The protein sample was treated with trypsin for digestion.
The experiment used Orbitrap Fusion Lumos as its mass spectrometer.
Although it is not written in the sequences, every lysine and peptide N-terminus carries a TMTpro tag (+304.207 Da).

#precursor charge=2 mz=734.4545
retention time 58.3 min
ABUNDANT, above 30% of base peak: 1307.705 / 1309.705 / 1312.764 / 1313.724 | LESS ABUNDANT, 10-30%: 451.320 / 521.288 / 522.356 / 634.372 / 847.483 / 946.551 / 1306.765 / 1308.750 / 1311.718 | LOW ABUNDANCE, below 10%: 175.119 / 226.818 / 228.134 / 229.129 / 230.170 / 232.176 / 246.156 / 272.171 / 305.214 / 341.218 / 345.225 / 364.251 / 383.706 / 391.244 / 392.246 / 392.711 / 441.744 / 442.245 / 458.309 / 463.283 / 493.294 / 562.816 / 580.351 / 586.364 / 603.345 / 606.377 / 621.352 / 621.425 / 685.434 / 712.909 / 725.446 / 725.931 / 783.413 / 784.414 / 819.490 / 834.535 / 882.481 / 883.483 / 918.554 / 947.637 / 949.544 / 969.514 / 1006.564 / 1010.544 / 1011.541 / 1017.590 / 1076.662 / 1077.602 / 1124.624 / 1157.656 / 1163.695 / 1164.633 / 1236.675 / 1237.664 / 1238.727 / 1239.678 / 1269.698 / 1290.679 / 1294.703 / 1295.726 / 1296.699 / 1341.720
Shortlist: {"SELVNVAK": "99%"}
Mods: only the fixed ones | Chemical formula: C53[13C]14H116N12[15N]4O19 | Monoisotopic mass: 1466.8954 Da | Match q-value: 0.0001 | Precursor neutral mass: 1466.894 Da
Annotation: y1 (451.320) | y2 (522.356) | y3 (621.425) | y5 (834.535) | y7 (1076.662) | b1 (392.246) | b2 (521.288) | b3 (634.372) | b5 (847.483) | b6 (946.551) | b7 (1017.590) | a1 (364.251) | a2 (493.294) | a3 (606.377) | a5 (819.490) | a6 (918.554) | parent-H2O²⁺ (725.446) | cleaved tag (305.214)
Likely also present: SAGTYVQIVAR, 2+, precursor 734.93. Ions: y1 (175.119) | y2 (246.156) | y3 (345.225) | y4 (458.309) | b2 (463.283) | y5 (586.364) | b4 (621.352) | y6 (685.434) | b5 (784.414) | b6 (883.483) | y8 (949.544) | y9 (1006.564) | b7 (1011.541) | y10 (1077.602) | b8 (1124.624)